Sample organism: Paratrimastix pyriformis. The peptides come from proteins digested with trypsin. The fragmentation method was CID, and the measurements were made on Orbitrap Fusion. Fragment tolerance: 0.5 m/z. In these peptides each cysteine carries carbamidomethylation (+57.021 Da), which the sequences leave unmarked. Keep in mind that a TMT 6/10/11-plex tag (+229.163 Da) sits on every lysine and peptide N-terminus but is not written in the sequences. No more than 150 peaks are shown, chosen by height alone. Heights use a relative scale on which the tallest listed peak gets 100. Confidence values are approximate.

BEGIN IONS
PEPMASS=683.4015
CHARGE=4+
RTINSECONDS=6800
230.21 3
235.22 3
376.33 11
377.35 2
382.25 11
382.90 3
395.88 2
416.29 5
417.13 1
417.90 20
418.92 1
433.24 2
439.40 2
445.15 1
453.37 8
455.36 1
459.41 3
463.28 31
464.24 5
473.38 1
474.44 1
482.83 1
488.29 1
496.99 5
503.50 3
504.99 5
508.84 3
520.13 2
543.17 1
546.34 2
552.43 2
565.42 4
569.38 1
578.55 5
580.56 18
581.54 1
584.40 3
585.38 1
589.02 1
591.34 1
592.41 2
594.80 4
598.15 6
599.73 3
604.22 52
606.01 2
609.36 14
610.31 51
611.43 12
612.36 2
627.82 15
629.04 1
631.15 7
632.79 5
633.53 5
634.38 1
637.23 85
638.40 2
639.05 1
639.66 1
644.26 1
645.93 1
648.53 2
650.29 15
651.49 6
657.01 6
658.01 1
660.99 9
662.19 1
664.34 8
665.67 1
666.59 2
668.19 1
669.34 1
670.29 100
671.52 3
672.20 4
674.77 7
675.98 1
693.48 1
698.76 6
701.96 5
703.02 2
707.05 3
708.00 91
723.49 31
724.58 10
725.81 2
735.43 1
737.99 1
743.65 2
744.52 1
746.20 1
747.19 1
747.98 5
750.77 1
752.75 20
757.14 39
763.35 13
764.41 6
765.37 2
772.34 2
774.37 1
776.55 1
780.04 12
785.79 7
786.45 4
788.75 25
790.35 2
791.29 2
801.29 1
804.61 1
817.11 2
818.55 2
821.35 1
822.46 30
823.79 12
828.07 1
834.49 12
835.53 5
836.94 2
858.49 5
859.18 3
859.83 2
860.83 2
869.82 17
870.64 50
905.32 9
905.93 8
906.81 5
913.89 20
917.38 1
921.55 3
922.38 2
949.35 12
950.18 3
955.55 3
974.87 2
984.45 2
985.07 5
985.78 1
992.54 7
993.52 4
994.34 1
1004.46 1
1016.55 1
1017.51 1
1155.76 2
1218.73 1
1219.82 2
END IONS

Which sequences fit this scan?
1. ADSFLAASPEKPHVVLFSK (confidence 99%)

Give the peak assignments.
  376.33 y1
  377.35 y1 M+1
  382.25 b5++
  416.29 b2
  417.13 b2 M+1
  417.90 b6++
  453.37 b7++
  463.28 y2
  464.24 y2 M+1
  580.56 y11+++
  592.41 y3-H2O
  604.22 b13+++
  609.36 y12+++
  610.31 y3
  611.43 y3 M+1
  637.23 b14+++
  650.29 b4
  651.49 b4 M+1
  670.29 b15+++
  708.00 b16+++
  723.49 y4
  724.58 y4 M+1
  757.14 y9++
  763.35 b5
  764.41 b5 M+1
  788.75 b11++
  822.46 y5
  834.49 b6
  835.53 b6 M+1
  869.82 y11++
  905.32 b13++ or b7
  913.89 y12++
  921.55 y6
  922.38 y6 M+1
  949.35 y13++
  992.54 b8
  993.52 b8 M+1
  1155.76 y8

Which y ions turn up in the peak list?
y1, y2, y3, y4, y5, y6, y8, y9, y11, y12 and y13.

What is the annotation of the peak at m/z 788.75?
The peak at m/z 788.75 belongs to b11++, i.e. the first 11 residues (ADSFLAASPEK), charge 2+.

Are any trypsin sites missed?
No site was missed.

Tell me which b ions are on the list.
b2, b4, b5, b6, b7, b8, b11, b13, b14, b15 and b16.